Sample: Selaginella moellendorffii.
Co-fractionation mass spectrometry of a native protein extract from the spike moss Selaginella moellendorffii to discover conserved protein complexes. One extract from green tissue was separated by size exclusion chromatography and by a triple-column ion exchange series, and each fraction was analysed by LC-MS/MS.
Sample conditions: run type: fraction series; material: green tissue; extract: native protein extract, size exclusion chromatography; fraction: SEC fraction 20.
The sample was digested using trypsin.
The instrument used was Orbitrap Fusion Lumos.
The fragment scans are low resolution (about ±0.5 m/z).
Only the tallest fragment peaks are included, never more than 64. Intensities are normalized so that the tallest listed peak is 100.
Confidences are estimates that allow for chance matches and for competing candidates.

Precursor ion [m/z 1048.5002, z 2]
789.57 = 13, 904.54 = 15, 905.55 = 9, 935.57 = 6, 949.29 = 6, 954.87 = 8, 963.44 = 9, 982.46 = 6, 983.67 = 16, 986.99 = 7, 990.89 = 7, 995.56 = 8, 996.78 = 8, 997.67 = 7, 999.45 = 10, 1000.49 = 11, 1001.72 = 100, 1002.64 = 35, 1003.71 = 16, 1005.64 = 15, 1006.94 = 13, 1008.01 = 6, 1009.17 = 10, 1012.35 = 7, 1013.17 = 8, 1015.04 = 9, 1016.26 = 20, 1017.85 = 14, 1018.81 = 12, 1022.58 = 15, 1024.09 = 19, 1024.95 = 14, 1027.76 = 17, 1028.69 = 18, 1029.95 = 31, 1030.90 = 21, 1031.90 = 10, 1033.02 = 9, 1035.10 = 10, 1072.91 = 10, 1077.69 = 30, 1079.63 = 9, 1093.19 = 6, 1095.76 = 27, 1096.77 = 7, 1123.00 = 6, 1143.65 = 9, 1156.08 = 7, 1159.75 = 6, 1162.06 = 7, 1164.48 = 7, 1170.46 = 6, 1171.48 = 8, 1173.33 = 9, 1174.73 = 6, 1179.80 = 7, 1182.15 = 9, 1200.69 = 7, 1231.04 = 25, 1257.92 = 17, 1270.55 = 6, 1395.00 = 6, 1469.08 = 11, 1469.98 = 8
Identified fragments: y(9) (789.57), y(10) (904.54), y(10) isotope (905.55), b(12)-H2O (935.57), y(11)-H2O (983.67), y(11) (1001.72), y(11) isotope (1002.64), y(24)++ (1013.17), y(12) (1072.91), b(14)-H2O (1077.69), b(14) (1095.76), b(14) isotope (1096.77), y(13) (1143.65), b(15)-H2O (1174.73), y(14) (1200.69), y(15) (1257.92), y(18) (1469.08), y(18) isotope (1469.98)
Top hit: AVIDDGGPGGGGAAPN[+0.9840]GGDAGLATK
Estimated probability: 85%
Elemental formula: C86H138N26O35
Theoretical neutral mass: 2094.9818 Da
Error: +1.9 ppm
Matched intensity: 40%
Backbone bonds with an ion: 9 of 24
Residues the ladder does not order: V2-G7, P8-G10, G17-K25